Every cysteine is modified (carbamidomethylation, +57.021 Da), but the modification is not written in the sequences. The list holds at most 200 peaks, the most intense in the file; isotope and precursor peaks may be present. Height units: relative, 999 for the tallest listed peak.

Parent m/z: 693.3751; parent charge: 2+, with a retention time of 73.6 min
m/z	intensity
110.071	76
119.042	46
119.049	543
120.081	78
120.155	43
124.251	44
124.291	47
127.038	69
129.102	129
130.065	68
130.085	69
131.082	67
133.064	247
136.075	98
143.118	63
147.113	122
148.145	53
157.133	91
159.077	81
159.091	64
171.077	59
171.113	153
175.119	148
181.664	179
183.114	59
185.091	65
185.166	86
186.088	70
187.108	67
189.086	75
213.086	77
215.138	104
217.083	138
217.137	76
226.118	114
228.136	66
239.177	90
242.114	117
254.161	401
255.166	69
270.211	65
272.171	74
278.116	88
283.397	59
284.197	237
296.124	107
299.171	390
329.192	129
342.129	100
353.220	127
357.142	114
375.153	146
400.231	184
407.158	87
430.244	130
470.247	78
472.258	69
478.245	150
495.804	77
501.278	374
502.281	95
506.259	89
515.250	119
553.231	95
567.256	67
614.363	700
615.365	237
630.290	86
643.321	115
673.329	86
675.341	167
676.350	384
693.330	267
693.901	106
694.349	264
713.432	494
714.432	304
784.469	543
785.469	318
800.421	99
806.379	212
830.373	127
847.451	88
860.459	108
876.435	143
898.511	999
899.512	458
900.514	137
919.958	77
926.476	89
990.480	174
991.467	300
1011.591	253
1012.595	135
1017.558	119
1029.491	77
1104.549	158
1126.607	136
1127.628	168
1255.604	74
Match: ASTDLNAVLATGPR - secure
Modified residues: none; Chemical formula: C58H100N18O21; Precursor error: +3.3 ppm; Matched intensity: 46%; Source protein: 2,4-diaminopentanoate dehydrogenase C-terminal domain-containing protein (Rv0926c, I6WZS8); Protein's organism: Mycobacterium tuberculosis; Neutral mass: 1384.736 Da; Residues whose order the peaks leave open: A1-S2
Peak labels: 131.082 [a2], 159.077 [b2], 175.119 [y1], 242.114 [b3-H2O], 254.161 [y2-H2O], 255.166 [y2-H2O iso1], 272.171 [y2], 284.197 [AVL internal], 299.171 [LNA internal], 329.192 [y3], 357.142 [b4-H2O], 375.153 [b4], 430.244 [y4], 501.278 [y5], 502.281 [y5 iso1], 614.363 [y6], 615.365 [y6 iso1], 713.432 [y7], 714.432 [y7 iso1], 784.469 [y8], 785.469 [y8 iso1], 898.511 [y9], 899.512 [y9 iso1], 900.514 [y9 iso2], 1011.591 [y10], 1012.595 [y10 iso1], 1126.607 [y11]

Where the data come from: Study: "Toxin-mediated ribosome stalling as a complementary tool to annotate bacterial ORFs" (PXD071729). This one is from Mycobacterium tuberculosis H37Rv. The peptides result from digestion with trypsin. Spectra were acquired on Orbitrap Eclipse.